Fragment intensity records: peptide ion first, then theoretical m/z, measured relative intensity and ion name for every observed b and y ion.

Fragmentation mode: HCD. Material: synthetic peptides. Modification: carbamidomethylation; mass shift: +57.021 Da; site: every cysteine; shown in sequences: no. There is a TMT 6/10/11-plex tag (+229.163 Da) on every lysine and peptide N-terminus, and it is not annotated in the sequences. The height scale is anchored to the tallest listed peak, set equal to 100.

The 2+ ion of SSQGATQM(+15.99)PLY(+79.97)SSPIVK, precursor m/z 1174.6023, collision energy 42
mz: 317.202 y: 28.0 ann: b1
mz: 376.276 y: 100.0 ann: y1
mz: 404.234 y: 25.0 ann: b2
mz: 475.344 y: 64.0 ann: y2
mz: 532.293 y: 33.0 ann: b3
mz: 588.428 y: 5.0 ann: y3
mz: 589.314 y: 40.0 ann: b4
mz: 660.351 y: 42.0 ann: b5
mz: 685.481 y: 76.0 ann: y4
mz: 761.399 y: 34.0 ann: b6
mz: 772.513 y: 22.0 ann: y5
mz: 859.545 y: 15.0 ann: y6
mz: 889.458 y: 48.0 ann: b7
mz: 1036.493 y: 7.0 ann: b8
mz: 1102.575 y: 5.0 ann: y7
mz: 1312.712 y: 4.0 ann: y9

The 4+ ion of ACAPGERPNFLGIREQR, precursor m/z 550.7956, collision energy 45
mz: 175.119 y: 81.0 ann: y1
mz: 301.207 y: 44.0 ann: b1
mz: 303.178 y: 69.0 ann: y2
mz: 379.717 y: 5.0 ann: y6^2
mz: 432.220 y: 20.0 ann: y3
mz: 436.259 y: 4.0 ann: y7^2
mz: 461.238 y: 100.0 ann: b2
mz: 462.597 y: 7.0 ann: y11^3
mz: 486.250 y: 13.0 ann: b7^2
mz: 509.793 y: 5.0 ann: y8^2
mz: 532.275 y: 69.0 ann: b3
mz: 556.969 y: 5.0 ann: y14^3
mz: 566.815 y: 6.0 ann: y9^2
mz: 591.798 y: 57.0 ann: b9^2
mz: 615.341 y: 41.0 ann: y10^2
mz: 633.992 y: 7.0 ann: y16^3
mz: 665.332 y: 13.0 ann: b10^2
mz: 686.349 y: 16.0 ann: b5
mz: 750.385 y: 12.0 ann: b12^2
mz: 757.913 y: 5.0 ann: y12^2
mz: 815.392 y: 12.0 ann: b6
mz: 1229.675 y: 5.0 ann: y10

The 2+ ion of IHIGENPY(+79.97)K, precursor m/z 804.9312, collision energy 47
mz: 343.254 y: 100.0 ann: b1
mz: 376.276 y: 56.0 ann: y1
mz: 480.313 y: 86.0 ann: b2
mz: 593.397 y: 14.0 ann: b3
mz: 619.305 y: 8.0 ann: y2
mz: 650.419 y: 9.0 ann: b4
mz: 716.358 y: 37.0 ann: y3
mz: 779.461 y: 7.0 ann: b5
mz: 830.401 y: 6.0 ann: y4
mz: 893.504 y: 8.0 ann: b6
mz: 1016.465 y: 6.0 ann: y6

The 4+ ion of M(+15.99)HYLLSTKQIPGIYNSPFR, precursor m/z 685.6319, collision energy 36
mz: 175.119 y: 13.4 ann: y1
mz: 257.636 y: 8.5 ann: b2^2
mz: 339.168 y: 43.9 ann: b3^2
mz: 377.206 y: 4.9 ann: b1
mz: 395.710 y: 37.8 ann: b4^2
mz: 419.240 y: 7.3 ann: y3
mz: 452.252 y: 15.9 ann: b5^2
mz: 483.616 y: 9.8 ann: b8^3
mz: 495.768 y: 3.7 ann: b6^2
mz: 506.272 y: 8.5 ann: y4
mz: 514.265 y: 30.5 ann: b2
mz: 525.772 y: 8.5 ann: y9^2
mz: 526.302 y: 11.0 ann: b9^3
mz: 620.315 y: 15.9 ann: y5
mz: 677.328 y: 17.1 ann: b3
mz: 724.920 y: 9.8 ann: b8^2
mz: 783.378 y: 21.9 ann: y6
mz: 788.950 y: 19.5 ann: b9^2
mz: 790.412 y: 8.5 ann: b4
mz: 845.492 y: 8.5 ann: b10^2
mz: 875.496 y: 3.7 ann: y13^2
mz: 896.462 y: 7.3 ann: y7
mz: 903.496 y: 3.7 ann: b5
mz: 919.012 y: 11.0 ann: y14^2
mz: 922.529 y: 2.4 ann: b12^2
mz: 953.484 y: 17.1 ann: y8
mz: 975.554 y: 12.2 ann: y15^2
mz: 1032.096 y: 6.1 ann: y16^2
mz: 1050.537 y: 100.0 ann: y9

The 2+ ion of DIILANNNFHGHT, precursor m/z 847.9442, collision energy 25
mz: 257.124 y: 21.0 ann: y2
mz: 314.146 y: 33.0 ann: y3
mz: 345.197 y: 23.0 ann: b1
mz: 451.205 y: 28.0 ann: y4
mz: 458.281 y: 28.0 ann: b2
mz: 571.365 y: 33.0 ann: b3
mz: 598.273 y: 8.0 ann: y5
mz: 684.449 y: 27.0 ann: b4
mz: 691.375 y: 24.0 ann: b10^2
mz: 712.316 y: 3.0 ann: y6
mz: 719.886 y: 50.0 ann: b11^2
mz: 755.486 y: 18.0 ann: b5
mz: 788.415 y: 100.0 ann: b12^2
mz: 869.529 y: 6.0 ann: b6
mz: 940.402 y: 7.0 ann: y8
mz: 983.572 y: 5.0 ann: b7
mz: 1011.439 y: 12.0 ann: y9
mz: 1097.615 y: 16.0 ann: b8
mz: 1124.523 y: 14.0 ann: y10
mz: 1237.607 y: 6.0 ann: y11
mz: 1244.684 y: 27.0 ann: b9
mz: 1350.691 y: 5.0 ann: y12
mz: 1381.743 y: 13.0 ann: b10
mz: 1438.764 y: 7.0 ann: b11

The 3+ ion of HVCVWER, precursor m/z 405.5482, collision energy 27
mz: 175.119 y: 19.0 ann: y1
mz: 184.118 y: 14.0 ann: b1^2
mz: 233.652 y: 6.0 ann: b2^2
mz: 245.624 y: 3.0 ann: y3^2
mz: 295.158 y: 3.0 ann: y4^2
mz: 304.162 y: 15.0 ann: y2
mz: 313.668 y: 54.0 ann: b3^2
mz: 363.202 y: 6.0 ann: b4^2
mz: 367.229 y: 100.0 ann: b1
mz: 375.174 y: 9.0 ann: y5^2
mz: 424.708 y: 5.0 ann: y6^2
mz: 466.298 y: 35.0 ann: b2
mz: 490.241 y: 72.0 ann: y3
mz: 520.763 y: 2.0 ann: b6^2
mz: 589.309 y: 43.0 ann: y4
mz: 626.328 y: 11.0 ann: b3
mz: 725.397 y: 4.0 ann: b4
mz: 749.340 y: 28.0 ann: y5
mz: 848.408 y: 2.0 ann: y6

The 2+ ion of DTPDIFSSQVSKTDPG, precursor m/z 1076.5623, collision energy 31
mz: 345.197 y: 10.0 ann: b1
mz: 446.245 y: 11.0 ann: b2
mz: 658.325 y: 16.0 ann: b4
mz: 746.425 y: 2.0 ann: y5
mz: 771.409 y: 5.0 ann: b5
mz: 833.457 y: 4.0 ann: y6
mz: 882.483 y: 7.0 ann: b12^2
mz: 918.477 y: 4.0 ann: b6
mz: 932.525 y: 2.0 ann: y7
mz: 933.006 y: 6.0 ann: b13^2
mz: 990.520 y: 100.0 ann: b14^2
mz: 1005.509 y: 2.0 ann: b7
mz: 1039.046 y: 1.0 ann: b15^2
mz: 1092.541 y: 1.0 ann: b8
mz: 1147.616 y: 2.0 ann: y9
mz: 1220.600 y: 2.0 ann: b9
mz: 1234.648 y: 2.0 ann: y10
mz: 1319.668 y: 2.0 ann: b10
mz: 1381.716 y: 2.0 ann: y11
mz: 1406.700 y: 1.0 ann: b11
mz: 1494.800 y: 3.0 ann: y12
mz: 1706.880 y: 2.0 ann: y14

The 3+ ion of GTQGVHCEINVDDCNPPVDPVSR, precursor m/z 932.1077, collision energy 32
mz: 175.119 y: 7.0 ann: y1
mz: 262.151 y: 3.0 ann: y2
mz: 361.219 y: 1.0 ann: y3
mz: 385.214 y: 4.0 ann: y7^2
mz: 388.239 y: 1.0 ann: b2
mz: 405.227 y: 17.0 ann: b6^2
mz: 433.740 y: 22.0 ann: y8^2
mz: 458.272 y: 100.0 ann: y4
mz: 485.242 y: 22.0 ann: b7^2
mz: 516.298 y: 3.0 ann: b3
mz: 549.764 y: 62.0 ann: b8^2
mz: 573.299 y: 16.0 ann: y5
mz: 606.306 y: 29.0 ann: b9^2
mz: 663.327 y: 49.0 ann: b10^2
mz: 672.388 y: 33.0 ann: b5
mz: 712.861 y: 21.0 ann: b11^2
mz: 769.420 y: 19.0 ann: y7
mz: 770.375 y: 14.0 ann: b12^2
mz: 809.447 y: 18.0 ann: b6
mz: 827.888 y: 15.0 ann: b13^2
mz: 866.473 y: 51.0 ann: y8
mz: 907.904 y: 5.0 ann: b14^2
mz: 964.925 y: 18.0 ann: b15^2
mz: 969.477 y: 4.0 ann: b7
mz: 980.516 y: 8.0 ann: y9
mz: 1013.451 y: 3.0 ann: b16^2
mz: 1061.978 y: 1.0 ann: b17^2
mz: 1098.520 y: 8.0 ann: b8
mz: 1140.547 y: 9.0 ann: y10
mz: 1169.026 y: 2.0 ann: b19^2
mz: 1211.604 y: 6.0 ann: b9
mz: 1255.574 y: 8.0 ann: y11
mz: 1325.647 y: 3.0 ann: b10
mz: 1370.600 y: 14.0 ann: y12
mz: 1424.715 y: 2.0 ann: b11
mz: 1469.669 y: 4.0 ann: y13
mz: 1539.742 y: 2.0 ann: b12
mz: 1583.712 y: 6.0 ann: y14
mz: 1654.769 y: 2.0 ann: b13
mz: 1696.796 y: 2.0 ann: y15
mz: 1928.843 y: 2.0 ann: b15

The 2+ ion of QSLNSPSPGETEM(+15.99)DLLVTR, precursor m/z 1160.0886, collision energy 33
mz: 175.119 y: 24.3 ann: y1
mz: 276.167 y: 16.2 ann: y2
mz: 358.229 y: 59.5 ann: b1
mz: 375.235 y: 8.1 ann: y3
mz: 445.261 y: 51.4 ann: b2
mz: 488.319 y: 10.8 ann: y4
mz: 558.345 y: 40.6 ann: b3
mz: 601.403 y: 100.0 ann: y5
mz: 672.388 y: 72.9 ann: b4
mz: 716.430 y: 10.8 ann: y6
mz: 759.420 y: 78.4 ann: b5
mz: 863.466 y: 5.4 ann: y7
mz: 943.505 y: 54.1 ann: b7
mz: 1093.556 y: 10.8 ann: y9
mz: 1097.579 y: 5.4 ann: b9
mz: 1226.621 y: 16.2 ann: b10
mz: 1327.669 y: 5.4 ann: b11
mz: 1376.673 y: 8.1 ann: y12
mz: 1456.712 y: 8.1 ann: b12
mz: 1463.705 y: 2.7 ann: y13
mz: 1560.757 y: 8.1 ann: y14
mz: 1647.789 y: 2.7 ann: y15

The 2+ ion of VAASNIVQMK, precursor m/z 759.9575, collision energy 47
mz: 329.239 y: 100.0 ann: b1
mz: 376.276 y: 41.0 ann: y1
mz: 400.276 y: 84.0 ann: b2
mz: 471.313 y: 56.0 ann: b3
mz: 507.316 y: 22.0 ann: y2
mz: 558.345 y: 47.0 ann: b4
mz: 635.375 y: 13.0 ann: y3
mz: 672.388 y: 84.0 ann: b5
mz: 734.443 y: 5.0 ann: y4
mz: 785.472 y: 18.0 ann: b6
mz: 884.540 y: 3.0 ann: b7

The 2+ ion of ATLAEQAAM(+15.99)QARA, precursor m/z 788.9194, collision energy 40
mz: 246.156 y: 16.0 ann: y2
mz: 301.207 y: 100.0 ann: b1
mz: 317.193 y: 16.0 ann: y3
mz: 402.255 y: 93.0 ann: b2
mz: 445.252 y: 28.0 ann: y4
mz: 515.339 y: 80.0 ann: b3
mz: 586.376 y: 91.0 ann: b4
mz: 715.419 y: 94.0 ann: b5
mz: 843.477 y: 49.0 ann: b6
mz: 914.514 y: 41.0 ann: b7
mz: 985.552 y: 30.0 ann: b8

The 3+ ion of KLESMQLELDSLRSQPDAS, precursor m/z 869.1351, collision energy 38
mz: 106.050 y: 2.0 ann: y1
mz: 177.087 y: 2.0 ann: y2
mz: 294.218 y: 10.0 ann: b1^2
mz: 350.760 y: 5.0 ann: b2^2
mz: 389.167 y: 18.0 ann: y4
mz: 415.281 y: 36.0 ann: b3^2
mz: 458.797 y: 42.0 ann: b4^2
mz: 524.317 y: 30.0 ann: b5^2
mz: 587.428 y: 13.0 ann: b1
mz: 588.347 y: 100.0 ann: b6^2
mz: 644.889 y: 29.0 ann: b7^2
mz: 700.512 y: 4.0 ann: b2
mz: 709.410 y: 36.0 ann: b8^2
mz: 760.358 y: 3.0 ann: y7
mz: 765.952 y: 5.0 ann: b9^2
mz: 823.465 y: 16.0 ann: b10^2
mz: 829.555 y: 10.0 ann: b3
mz: 866.981 y: 4.0 ann: b11^2
mz: 873.442 y: 3.0 ann: y8
mz: 916.587 y: 6.0 ann: b4
mz: 960.474 y: 26.0 ann: y9
mz: 1001.574 y: 2.0 ann: b13^2
mz: 1047.627 y: 7.0 ann: b5
mz: 1075.501 y: 12.0 ann: y10
mz: 1109.119 y: 5.0 ann: b15^2
mz: 1175.686 y: 6.0 ann: b6
mz: 1188.585 y: 15.0 ann: y11
mz: 1317.628 y: 11.0 ann: y12
mz: 1430.712 y: 6.0 ann: y13

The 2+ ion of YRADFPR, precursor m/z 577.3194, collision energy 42
mz: 175.119 y: 78.0 ann: y1
mz: 272.172 y: 21.0 ann: y2
mz: 368.203 y: 65.0 ann: b4^2
mz: 393.234 y: 10.0 ann: b1
mz: 419.240 y: 100.0 ann: y3
mz: 441.737 y: 5.0 ann: b5^2
mz: 490.264 y: 7.0 ann: b6^2
mz: 534.267 y: 3.0 ann: y4
mz: 549.335 y: 10.0 ann: b2
mz: 605.304 y: 6.0 ann: y5
mz: 620.372 y: 6.0 ann: b3
mz: 735.399 y: 49.0 ann: b4
mz: 882.467 y: 4.0 ann: b5